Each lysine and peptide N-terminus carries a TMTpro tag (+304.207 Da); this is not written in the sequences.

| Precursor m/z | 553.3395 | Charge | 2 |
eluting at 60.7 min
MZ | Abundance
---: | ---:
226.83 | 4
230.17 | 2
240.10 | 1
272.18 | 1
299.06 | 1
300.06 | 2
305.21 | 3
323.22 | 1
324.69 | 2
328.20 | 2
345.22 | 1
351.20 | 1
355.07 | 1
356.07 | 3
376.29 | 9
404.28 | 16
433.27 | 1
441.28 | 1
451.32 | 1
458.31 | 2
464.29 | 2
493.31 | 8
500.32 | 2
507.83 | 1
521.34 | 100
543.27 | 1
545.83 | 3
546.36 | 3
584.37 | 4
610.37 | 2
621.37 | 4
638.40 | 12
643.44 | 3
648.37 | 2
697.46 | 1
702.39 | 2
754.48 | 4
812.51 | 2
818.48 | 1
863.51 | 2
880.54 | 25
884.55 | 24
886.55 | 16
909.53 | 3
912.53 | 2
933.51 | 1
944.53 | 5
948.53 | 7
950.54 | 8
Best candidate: VPM[Oxidation]IGIR
P(correct): 0.90
Runners-up: none
Mods: oxidation on M3 | Error: -0.5 ppm | Explained intensity: 52% | Bond coverage: 4 of 6 | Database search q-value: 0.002 | Organism: Bdellovibrio bacteriovorus | Observed mass: 1104.664 Da | Residues the ladder does not order: P2-M3, I6-R7
Explained peaks:
* 305.21 = intact tag
* 328.20 = y3-NH3+
* 345.22 = y3+
* 376.29 = a1+
* 404.28 = b1+
* 441.28 = y4-NH3+
* 458.31 = y4+
* 521.34 = precursor-CH4SO++
* 584.37 = b3-CH4SO+
* 638.40 = y6-CH4SO+
* 648.37 = b3+
* 697.46 = b4-CH4SO+
* 702.39 = y6+
* 754.48 = b5-CH4SO+
* 818.48 = b5+

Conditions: Taxon: Bdellovibrio bacteriovorus HD100. Experimental condition: strain: HD100 and K-12 MG1655; material: cell pellet; genotype: wild type; medium: Ca/HEPES buffer. Digestion: trypsin. The data come from Orbitrap Fusion Lumos.